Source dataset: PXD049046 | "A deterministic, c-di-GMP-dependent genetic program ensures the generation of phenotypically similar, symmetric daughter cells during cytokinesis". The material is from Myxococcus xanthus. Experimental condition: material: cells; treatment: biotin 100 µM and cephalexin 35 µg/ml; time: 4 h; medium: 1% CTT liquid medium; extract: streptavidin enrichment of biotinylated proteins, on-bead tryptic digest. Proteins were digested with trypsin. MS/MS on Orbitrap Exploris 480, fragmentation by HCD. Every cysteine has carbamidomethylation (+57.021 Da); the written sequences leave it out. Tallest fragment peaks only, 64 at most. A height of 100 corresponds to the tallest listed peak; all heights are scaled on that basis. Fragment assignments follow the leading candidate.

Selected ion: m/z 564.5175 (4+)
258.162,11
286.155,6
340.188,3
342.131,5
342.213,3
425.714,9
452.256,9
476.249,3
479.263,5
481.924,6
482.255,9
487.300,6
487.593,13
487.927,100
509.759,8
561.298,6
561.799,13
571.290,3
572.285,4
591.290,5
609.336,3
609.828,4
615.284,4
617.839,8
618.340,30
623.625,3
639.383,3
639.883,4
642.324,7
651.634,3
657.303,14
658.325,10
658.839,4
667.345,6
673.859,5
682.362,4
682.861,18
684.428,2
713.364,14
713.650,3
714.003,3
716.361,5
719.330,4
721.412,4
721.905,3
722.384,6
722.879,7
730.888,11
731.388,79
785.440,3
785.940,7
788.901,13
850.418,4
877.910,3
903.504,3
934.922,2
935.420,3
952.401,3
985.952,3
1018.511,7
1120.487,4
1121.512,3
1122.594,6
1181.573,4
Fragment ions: a2 = 258.162 | b2 = 286.155 | y8²⁺ = 425.714 | y10²⁺ = 509.759 | y5 = 571.290 | y11²⁺ = 591.290 | y16³⁺ = 623.625 | y6 = 642.324 | y17³⁺ = 657.303 | y7 = 713.364 | y13²⁺ = 716.361 | y18³⁺ = 719.330 | y8 = 850.418 | y15²⁺ = 877.910 | y16²⁺ = 934.922 | y16²⁺ M+1 = 935.420 | y10 = 1018.511 | y11 = 1181.573
Peptide candidates:
#1 VWTNCYHIYPAHAAFGGYK | 0.99
Mods: only the fixed ones
Matched intensity: 20%
Bonds covered: 11 of 18
Measured neutral mass: 2254.041 Da
Order taken from the database: C5-Y6, H7-I8, P10-A11, F15-K19